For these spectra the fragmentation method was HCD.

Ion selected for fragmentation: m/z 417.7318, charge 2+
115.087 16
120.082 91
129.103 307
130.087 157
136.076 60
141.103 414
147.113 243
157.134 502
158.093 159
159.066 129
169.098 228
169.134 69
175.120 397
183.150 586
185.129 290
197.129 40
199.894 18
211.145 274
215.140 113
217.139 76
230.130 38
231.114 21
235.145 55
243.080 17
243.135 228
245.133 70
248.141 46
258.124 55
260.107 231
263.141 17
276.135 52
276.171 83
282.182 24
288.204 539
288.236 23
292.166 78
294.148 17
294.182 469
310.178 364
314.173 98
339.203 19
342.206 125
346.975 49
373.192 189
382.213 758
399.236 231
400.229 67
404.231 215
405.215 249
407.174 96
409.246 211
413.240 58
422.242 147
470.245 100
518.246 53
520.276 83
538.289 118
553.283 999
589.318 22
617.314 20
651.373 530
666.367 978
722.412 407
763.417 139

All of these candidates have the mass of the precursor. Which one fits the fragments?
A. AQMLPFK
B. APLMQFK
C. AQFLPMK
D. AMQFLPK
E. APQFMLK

B fits best.

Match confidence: 0.99
Peaks accounted for:
120.08: Imm-F
129.10: y1-H2O
130.09: y1-NH3
141.10: a2
147.11: y1
169.10: b2
276.17: y2-H2O
282.18: b3
294.18: y2
373.19: internal-LMQ
382.21: y6++
404.23: y3-H2O
405.22: y3-NH3
407.17: internal-MQF
422.24: y3
470.25: internal-PLMQ
553.28: y4
617.31: internal-PLMQF
666.37: y5
763.42: y6